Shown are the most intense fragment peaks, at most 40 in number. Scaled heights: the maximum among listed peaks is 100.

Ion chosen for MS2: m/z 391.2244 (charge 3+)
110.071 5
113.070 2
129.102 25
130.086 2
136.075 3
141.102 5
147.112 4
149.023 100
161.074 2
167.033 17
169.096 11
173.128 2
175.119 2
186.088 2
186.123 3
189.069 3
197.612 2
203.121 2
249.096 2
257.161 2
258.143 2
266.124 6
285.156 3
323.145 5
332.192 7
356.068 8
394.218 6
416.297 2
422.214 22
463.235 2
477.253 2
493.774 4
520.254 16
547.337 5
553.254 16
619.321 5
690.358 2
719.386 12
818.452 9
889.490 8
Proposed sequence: GKPAVGDMLRK 99%
Matched intensity: 25% | Cleavages seen: 7 of 10 | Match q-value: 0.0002 | Precursor neutral mass: 1170.651 Da
Assigned peaks:
147.112 y1
416.297 y3
547.337 y4
719.386 y6
818.452 y7
889.490 y8
493.774 y9^2+
186.123 b2
129.102 y1-H2O
130.086 y1-NH3
169.096 b2-NH3

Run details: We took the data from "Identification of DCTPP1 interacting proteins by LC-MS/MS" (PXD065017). Taxonomy: Homo sapiens. Conditions of this sample: strain: HTR-8/SVneo; material: cell lysate; treatment: anti-HA immunoprecipitation; extract: anti-HA immunoprecipitate, in-gel tryptic digest. Digestion was done with trypsin. The mass spectrometer used for acquisition was Orbitrap Eclipse. Fragment m/z values are singly charged equivalents where a charge could be assigned, and as recorded otherwise.